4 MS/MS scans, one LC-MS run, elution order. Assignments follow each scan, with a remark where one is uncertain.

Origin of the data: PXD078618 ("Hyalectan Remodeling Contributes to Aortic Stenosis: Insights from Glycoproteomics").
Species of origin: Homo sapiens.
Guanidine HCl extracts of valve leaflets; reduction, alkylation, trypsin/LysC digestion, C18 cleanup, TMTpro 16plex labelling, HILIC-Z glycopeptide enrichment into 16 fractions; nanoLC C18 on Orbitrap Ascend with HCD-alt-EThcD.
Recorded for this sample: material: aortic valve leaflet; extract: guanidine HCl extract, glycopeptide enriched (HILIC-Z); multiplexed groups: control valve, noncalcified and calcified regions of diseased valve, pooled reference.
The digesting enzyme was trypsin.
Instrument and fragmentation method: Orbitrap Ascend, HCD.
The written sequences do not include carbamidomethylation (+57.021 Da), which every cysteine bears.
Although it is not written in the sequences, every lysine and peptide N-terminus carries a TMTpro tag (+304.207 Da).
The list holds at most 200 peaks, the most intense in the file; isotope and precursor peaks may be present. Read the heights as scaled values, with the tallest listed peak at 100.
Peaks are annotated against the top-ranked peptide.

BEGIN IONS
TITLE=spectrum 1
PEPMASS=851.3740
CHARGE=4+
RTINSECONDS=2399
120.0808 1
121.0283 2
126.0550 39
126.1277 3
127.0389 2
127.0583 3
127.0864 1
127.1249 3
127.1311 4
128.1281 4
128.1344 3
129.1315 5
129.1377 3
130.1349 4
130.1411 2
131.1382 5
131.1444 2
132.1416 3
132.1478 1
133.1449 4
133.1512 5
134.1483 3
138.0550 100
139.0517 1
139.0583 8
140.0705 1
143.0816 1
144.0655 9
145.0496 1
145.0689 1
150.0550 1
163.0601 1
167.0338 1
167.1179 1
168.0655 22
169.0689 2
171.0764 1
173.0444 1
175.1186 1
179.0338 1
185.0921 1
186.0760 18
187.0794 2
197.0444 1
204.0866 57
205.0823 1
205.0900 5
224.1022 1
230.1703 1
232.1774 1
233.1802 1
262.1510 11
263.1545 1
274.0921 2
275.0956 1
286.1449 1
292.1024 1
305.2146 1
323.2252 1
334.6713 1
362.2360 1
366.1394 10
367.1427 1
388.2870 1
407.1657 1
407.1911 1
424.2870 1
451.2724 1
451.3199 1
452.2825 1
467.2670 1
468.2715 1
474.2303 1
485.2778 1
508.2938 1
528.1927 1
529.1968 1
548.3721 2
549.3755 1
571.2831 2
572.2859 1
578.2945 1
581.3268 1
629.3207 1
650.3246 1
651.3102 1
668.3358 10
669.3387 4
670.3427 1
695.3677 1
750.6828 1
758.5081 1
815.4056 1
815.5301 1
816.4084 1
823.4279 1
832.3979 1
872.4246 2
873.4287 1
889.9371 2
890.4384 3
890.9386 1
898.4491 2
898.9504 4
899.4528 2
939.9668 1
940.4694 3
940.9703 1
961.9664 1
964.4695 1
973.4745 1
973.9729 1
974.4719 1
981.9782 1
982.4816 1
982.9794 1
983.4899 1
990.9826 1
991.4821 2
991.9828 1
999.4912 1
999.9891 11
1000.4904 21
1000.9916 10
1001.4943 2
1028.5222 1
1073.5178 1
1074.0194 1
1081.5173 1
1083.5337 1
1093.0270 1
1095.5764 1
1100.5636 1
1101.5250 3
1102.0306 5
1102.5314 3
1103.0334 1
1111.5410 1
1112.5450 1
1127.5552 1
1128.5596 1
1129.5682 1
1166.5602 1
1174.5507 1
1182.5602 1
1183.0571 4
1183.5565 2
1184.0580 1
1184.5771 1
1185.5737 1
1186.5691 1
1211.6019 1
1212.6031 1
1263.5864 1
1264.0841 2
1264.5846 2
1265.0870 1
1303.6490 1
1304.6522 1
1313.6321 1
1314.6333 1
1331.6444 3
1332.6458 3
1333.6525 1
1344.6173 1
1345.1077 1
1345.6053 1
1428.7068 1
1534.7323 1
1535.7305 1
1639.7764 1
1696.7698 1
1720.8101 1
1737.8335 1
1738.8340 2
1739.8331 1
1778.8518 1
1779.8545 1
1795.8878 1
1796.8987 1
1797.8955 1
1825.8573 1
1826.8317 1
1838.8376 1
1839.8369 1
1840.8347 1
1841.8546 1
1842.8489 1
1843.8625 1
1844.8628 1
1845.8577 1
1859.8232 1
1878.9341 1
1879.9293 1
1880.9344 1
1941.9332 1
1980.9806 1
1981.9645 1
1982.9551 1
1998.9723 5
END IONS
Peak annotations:
ion	m/z
reporter	126.13
reporter	127.12
reporter	127.13
reporter	128.13
reporter	128.13
reporter	129.13
reporter	129.14
reporter	130.13
reporter	130.14
reporter	131.14
reporter	131.14
reporter	132.14
reporter	132.15
reporter	133.14
reporter	133.15
reporter	134.15
oxonium HexNAc fragment	138.06
oxonium HexNAc fragment isotope	139.06
oxonium HexNAc fragment	144.07
oxonium HexNAc fragment isotope	145.07
oxonium HexNAc-2H2O	168.07
oxonium HexNAc-2H2O isotope	169.07
oxonium HexNAc-H2O	186.08
oxonium HexNAc-H2O isotope	187.08
oxonium HexNAc	204.09
oxonium HexNAc isotope	205.09
y2	262.15
y2 isotope	263.15
cleaved tag	305.21
oxonium HexHexNAc	366.14
oxonium HexHexNAc isotope	367.14
PPPD internal	407.19
b1	452.28
y5	571.28
y5 isotope	572.29
y6	668.34
y6 isotope	669.34
y6 2nd isotope	670.34
y8	872.42
y8 isotope	873.43
Y0++	898.45
Y0++ isotope	898.95
Y0++ 2nd isotope	899.45
y9	973.47
y9 isotope	974.47
Y1++	999.99
Y1++ isotope	1000.49
Y1++ 2nd isotope	1000.99
Y1++ 3rd isotope	1001.49
a7	1100.56
y10	1101.53
y10 isotope	1102.53
b7	1128.56
b7 isotope	1129.57
Y0	1795.89
Y0 isotope	1796.90
Y0 2nd isotope	1797.90
Y1	1998.97
Call: FENQTGFPPPDSR with an N-glycan of about 1607 Da, composition not settled (high, 90%)

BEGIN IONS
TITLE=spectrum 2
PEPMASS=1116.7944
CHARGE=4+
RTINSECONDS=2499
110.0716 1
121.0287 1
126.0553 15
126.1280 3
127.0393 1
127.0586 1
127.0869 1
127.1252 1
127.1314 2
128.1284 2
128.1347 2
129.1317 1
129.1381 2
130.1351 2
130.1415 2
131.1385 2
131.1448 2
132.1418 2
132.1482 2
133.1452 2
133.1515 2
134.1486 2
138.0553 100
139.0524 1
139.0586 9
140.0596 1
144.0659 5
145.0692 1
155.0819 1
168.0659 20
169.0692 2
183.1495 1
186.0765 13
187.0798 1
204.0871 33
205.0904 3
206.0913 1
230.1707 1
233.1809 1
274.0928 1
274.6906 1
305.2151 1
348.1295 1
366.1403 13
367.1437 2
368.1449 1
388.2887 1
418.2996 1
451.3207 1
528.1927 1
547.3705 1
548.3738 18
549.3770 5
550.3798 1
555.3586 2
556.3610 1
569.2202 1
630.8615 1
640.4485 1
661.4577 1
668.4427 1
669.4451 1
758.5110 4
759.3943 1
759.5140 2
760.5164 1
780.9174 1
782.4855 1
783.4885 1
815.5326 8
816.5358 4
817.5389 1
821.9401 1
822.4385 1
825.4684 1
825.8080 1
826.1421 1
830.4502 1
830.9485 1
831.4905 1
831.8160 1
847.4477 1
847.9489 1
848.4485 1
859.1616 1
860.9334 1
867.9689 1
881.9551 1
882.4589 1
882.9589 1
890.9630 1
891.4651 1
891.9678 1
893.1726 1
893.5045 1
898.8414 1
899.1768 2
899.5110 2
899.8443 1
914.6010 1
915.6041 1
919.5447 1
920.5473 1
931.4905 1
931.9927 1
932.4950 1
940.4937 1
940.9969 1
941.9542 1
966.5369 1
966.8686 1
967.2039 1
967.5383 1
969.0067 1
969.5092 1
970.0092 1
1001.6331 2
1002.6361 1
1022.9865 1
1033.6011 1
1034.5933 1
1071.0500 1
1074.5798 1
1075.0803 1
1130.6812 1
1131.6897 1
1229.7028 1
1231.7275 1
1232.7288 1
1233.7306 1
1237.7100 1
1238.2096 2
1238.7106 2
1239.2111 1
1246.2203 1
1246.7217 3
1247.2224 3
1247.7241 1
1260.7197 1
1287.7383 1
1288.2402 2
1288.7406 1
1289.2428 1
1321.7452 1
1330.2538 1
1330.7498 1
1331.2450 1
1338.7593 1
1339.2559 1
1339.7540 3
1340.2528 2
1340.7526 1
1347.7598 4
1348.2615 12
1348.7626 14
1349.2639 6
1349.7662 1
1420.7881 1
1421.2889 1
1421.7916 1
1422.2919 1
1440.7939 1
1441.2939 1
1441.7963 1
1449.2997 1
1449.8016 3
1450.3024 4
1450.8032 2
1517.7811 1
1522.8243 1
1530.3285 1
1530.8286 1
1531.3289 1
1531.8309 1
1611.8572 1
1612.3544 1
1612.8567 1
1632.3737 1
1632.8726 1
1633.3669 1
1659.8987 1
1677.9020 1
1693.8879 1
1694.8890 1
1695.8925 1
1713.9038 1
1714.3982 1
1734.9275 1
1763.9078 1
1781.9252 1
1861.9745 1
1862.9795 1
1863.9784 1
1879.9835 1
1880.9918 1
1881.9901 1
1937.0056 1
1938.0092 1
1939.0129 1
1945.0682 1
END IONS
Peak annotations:
ion	m/z
reporter	126.13
GP-CO internal	127.09
reporter	127.13
reporter	127.13
reporter	128.13
reporter	128.13
reporter	129.13
reporter	129.14
reporter	130.14
reporter	130.14
reporter	131.14
reporter	131.14
reporter	132.14
reporter	132.15
reporter	133.15
reporter	133.15
reporter	134.15
oxonium HexNAc fragment	138.06
oxonium HexNAc fragment isotope	139.06
oxonium HexNAc fragment	144.07
oxonium HexNAc fragment isotope	145.07
GP internal	155.08
oxonium HexNAc-2H2O	168.07
oxonium HexNAc-2H2O isotope	169.07
oxonium HexNAc-H2O	186.08
oxonium HexNAc-H2O isotope	187.08
oxonium HexNAc	204.09
oxonium HexNAc isotope	205.09
oxonium HexNAc 2nd isotope	206.09
cleaved tag	305.22
oxonium HexHexNAc	366.14
oxonium HexHexNAc isotope	367.14
oxonium HexHexNAc 2nd isotope	368.14
b1	418.30
y1	451.32
y2	548.37
y2 isotope	549.38
y2 2nd isotope	550.38
b2	555.36
b2 isotope	556.36
b3	668.44
b3 isotope	669.45
y4	758.51
y4 isotope	759.51
y4 2nd isotope	760.52
b4	782.49
b4 isotope	783.49
y5	815.53
y5 isotope	816.54
y5 2nd isotope	817.54
y6	914.60
y6 isotope	915.60
b5	919.54
b5 isotope	920.55
y7	1001.63
y7 isotope	1002.64
Y0++	1246.22
Y0++ isotope	1246.72
Y0++ 2nd isotope	1247.22
Y0++ 3rd isotope	1247.72
Y1++	1347.76
Y1++ isotope	1348.26
Y1++ 2nd isotope	1348.76
Y1++ 3rd isotope	1349.26
Call: LHINHNNLTESVGPLPK with an N-glycan of about 1972 Da, composition not settled, taking the precursor as the M+1 isotope peak (high, 90%)

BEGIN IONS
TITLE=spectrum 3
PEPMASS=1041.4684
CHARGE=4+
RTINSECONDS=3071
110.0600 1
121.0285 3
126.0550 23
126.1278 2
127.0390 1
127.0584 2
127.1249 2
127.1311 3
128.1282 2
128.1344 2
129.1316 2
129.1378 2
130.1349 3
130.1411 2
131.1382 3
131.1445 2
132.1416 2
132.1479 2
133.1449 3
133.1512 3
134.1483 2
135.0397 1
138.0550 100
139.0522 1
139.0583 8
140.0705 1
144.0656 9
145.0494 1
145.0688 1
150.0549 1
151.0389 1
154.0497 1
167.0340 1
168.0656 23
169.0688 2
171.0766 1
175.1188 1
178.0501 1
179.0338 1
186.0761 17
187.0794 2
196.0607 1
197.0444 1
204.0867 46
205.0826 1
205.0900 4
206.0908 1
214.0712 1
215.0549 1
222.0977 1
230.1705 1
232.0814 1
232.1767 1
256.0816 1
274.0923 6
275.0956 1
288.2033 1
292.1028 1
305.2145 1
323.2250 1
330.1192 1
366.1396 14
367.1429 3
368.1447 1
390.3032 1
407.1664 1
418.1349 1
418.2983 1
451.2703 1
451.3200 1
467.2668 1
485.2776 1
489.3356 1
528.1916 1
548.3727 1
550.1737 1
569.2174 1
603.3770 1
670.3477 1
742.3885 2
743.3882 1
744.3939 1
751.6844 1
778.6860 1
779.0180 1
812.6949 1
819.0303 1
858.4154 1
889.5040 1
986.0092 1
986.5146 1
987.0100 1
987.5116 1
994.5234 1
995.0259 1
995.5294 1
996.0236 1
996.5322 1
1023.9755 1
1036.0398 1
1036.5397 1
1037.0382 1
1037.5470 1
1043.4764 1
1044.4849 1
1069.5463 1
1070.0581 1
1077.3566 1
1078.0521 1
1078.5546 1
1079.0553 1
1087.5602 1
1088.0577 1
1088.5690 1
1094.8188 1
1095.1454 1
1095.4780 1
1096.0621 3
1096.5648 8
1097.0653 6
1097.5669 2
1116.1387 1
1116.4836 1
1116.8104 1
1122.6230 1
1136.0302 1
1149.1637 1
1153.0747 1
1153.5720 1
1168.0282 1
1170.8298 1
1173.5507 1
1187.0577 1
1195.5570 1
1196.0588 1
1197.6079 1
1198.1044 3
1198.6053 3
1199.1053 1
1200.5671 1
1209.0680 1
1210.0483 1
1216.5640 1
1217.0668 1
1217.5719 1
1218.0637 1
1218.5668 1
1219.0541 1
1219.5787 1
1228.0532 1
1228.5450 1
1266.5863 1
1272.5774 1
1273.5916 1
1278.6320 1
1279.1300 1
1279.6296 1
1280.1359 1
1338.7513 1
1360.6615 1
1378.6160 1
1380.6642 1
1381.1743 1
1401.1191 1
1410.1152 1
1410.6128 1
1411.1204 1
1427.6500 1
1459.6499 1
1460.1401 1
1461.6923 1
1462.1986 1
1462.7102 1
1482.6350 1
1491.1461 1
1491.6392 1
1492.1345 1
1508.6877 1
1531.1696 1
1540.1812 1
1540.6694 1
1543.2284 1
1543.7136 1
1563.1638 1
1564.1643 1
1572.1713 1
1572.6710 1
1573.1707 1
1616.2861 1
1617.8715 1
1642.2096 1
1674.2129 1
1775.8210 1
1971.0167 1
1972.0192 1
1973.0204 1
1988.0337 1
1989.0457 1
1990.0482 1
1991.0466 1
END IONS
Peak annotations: none
Call: no confident match

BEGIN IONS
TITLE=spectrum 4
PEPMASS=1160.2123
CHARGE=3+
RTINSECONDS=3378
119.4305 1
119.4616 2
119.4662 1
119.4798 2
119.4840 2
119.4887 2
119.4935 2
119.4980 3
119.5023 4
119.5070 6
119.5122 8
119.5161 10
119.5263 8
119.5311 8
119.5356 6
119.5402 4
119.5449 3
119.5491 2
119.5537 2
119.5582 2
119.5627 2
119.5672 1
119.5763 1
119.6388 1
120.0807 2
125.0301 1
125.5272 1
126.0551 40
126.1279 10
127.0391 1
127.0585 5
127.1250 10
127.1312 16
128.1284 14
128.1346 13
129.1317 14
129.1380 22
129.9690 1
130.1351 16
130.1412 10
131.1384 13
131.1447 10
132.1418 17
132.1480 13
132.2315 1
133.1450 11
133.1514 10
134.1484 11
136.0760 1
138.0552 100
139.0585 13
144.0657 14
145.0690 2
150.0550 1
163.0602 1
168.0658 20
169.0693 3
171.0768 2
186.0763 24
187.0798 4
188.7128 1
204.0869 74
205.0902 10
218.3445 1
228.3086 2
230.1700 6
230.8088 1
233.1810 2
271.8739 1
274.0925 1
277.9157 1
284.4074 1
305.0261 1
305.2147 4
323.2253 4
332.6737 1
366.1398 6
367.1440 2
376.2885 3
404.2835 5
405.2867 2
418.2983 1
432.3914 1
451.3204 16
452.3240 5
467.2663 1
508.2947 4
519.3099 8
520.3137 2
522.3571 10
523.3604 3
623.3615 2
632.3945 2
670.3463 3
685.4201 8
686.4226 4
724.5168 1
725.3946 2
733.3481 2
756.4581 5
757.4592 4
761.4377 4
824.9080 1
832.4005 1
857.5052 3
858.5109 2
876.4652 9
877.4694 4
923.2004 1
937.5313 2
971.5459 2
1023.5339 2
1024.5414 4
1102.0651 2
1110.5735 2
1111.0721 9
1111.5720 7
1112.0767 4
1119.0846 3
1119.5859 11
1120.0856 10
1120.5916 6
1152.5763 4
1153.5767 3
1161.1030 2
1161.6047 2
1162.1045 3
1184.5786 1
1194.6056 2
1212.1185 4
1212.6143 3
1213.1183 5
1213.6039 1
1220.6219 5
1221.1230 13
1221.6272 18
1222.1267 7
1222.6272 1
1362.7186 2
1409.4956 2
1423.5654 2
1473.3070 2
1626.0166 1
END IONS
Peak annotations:
ion	m/z
F immonium	120.08
reporter	126.13
reporter	127.13
reporter	127.13
reporter	128.13
reporter	128.13
reporter	129.13
reporter	129.14
reporter	130.14
reporter	130.14
reporter	131.14
reporter	131.14
reporter	132.14
reporter	132.15
reporter	133.15
reporter	133.15
reporter	134.15
Y immonium	136.08
oxonium HexNAc fragment	138.06
oxonium HexNAc fragment isotope	139.06
oxonium HexNAc fragment	144.07
oxonium HexNAc fragment isotope	145.07
oxonium HexNAc-2H2O	168.07
oxonium HexNAc-2H2O isotope	169.07
oxonium HexNAc-H2O	186.08
oxonium HexNAc-H2O isotope	187.08
oxonium HexNAc	204.09
oxonium HexNAc isotope	205.09
cleaved tag	305.21
oxonium HexHexNAc	366.14
oxonium HexHexNAc isotope	367.14
a1	376.29
b1	404.28
b1 isotope	405.29
y1	451.32
y1 isotope	452.32
b2	519.31
b2 isotope	520.31
y2	522.36
y2 isotope	523.36
b3	632.39
y3	685.42
y3 isotope	686.42
y4	756.46
y4 isotope	757.46
b4	761.44
y5	857.51
y5 isotope	858.51
b5	876.47
b5 isotope	877.47
y6	971.55
b6	1023.53
Y0++	1119.08
b7	1152.58
b7 isotope	1153.58
Y1++	1220.62
Y1++ isotope	1221.12
Y1++ 2nd isotope	1221.63
Y1++ 3rd isotope	1222.13
Call: VDLEDFENNTAYAK carrying about 1241 Da of N-glycan of unsettled composition (high, 90%)